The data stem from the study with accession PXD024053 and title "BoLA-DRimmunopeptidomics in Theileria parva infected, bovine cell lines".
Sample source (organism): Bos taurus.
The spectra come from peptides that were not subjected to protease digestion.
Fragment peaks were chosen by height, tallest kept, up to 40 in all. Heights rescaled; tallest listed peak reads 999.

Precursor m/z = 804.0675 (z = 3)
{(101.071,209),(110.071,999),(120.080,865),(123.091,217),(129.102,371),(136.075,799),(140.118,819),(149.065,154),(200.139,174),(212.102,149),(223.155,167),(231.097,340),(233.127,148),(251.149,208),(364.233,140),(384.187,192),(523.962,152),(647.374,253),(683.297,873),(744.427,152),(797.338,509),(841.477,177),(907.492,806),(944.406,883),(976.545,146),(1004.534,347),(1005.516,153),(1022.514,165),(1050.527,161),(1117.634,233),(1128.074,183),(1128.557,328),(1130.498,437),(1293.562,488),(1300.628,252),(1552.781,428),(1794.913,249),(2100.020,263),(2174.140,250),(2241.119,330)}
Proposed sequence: IEKYIPYPLYSVFNPSDHDL
Match confidence: very strong
Theoretical neutral mass: 2409.1893 Da
Explained intensity: 57%
Backbone bonds with an ion: 10 of 19
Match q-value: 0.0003
Source protein: Serine protease HGFAC (HGFAC, E1BCW0)
Location: 558-577
Species: Bos taurus
Precursor neutral mass: 2409.181 Da
Stretches of unproven order: I1-I5, S11-V12, P15-D17, H18-L20
Annotation: 384.187 y3, 683.297 y6, 797.338 y7, 944.406 y8, 1130.498 y10, 1293.562 y11, 647.374 b5, 744.427 b6, 907.492 b7, 1004.534 b8, 1117.634 b9, 976.545 a8, 212.102 NP internal, 110.071 immonium H, 120.080 immonium F, 136.075 immonium Y